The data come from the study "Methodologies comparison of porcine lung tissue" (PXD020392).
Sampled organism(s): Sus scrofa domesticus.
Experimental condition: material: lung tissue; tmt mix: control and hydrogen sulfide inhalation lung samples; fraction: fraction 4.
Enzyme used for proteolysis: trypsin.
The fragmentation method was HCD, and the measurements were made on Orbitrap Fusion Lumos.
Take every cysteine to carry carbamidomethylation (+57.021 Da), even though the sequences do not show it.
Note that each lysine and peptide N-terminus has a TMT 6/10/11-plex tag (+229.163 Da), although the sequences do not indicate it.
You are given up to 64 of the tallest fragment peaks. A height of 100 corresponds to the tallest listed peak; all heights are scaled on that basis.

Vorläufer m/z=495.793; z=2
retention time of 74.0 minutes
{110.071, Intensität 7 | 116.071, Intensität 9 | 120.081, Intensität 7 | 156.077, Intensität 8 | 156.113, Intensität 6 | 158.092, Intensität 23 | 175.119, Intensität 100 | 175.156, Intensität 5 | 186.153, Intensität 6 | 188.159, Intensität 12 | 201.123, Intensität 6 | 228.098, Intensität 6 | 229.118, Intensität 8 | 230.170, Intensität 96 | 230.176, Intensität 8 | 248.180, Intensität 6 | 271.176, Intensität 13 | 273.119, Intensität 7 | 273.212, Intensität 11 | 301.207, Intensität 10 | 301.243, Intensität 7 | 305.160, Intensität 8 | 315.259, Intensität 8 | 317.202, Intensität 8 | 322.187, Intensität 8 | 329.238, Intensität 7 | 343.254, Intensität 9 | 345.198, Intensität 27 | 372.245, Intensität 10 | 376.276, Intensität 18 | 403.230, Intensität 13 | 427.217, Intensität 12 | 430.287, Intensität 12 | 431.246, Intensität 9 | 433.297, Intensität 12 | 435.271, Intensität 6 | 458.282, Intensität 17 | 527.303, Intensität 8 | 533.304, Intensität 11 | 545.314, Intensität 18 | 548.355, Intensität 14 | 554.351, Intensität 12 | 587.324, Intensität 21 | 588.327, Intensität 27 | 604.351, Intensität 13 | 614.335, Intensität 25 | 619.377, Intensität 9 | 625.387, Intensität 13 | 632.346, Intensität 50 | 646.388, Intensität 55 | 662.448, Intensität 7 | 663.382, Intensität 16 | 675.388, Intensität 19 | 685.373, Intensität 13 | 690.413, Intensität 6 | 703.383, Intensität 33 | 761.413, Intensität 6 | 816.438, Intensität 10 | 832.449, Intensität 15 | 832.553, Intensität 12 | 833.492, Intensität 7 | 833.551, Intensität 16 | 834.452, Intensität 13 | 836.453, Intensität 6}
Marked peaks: 175.119 y1 +R | 533.304 y5 | 646.388 y6 +I | 345.198 b1 +D | 458.282 b2 +I | 545.314 b3 +S | 632.346 b4 +S | 703.383 b5 +A | 158.092 y1-NH3 | 271.176 y2-NH3 | 527.303 b3-H2O | 614.335 b4-H2O | 685.373 b5-H2O | 317.202 a1 | 430.287 a2 | 604.351 a4 | 675.388 a5 | 201.123 int(IS) | 230.170 intact tag
Plausible peptides: {"DISSALR": "60%", "DLSSALR": "35%"}
These differ only by I and L, which have the same mass.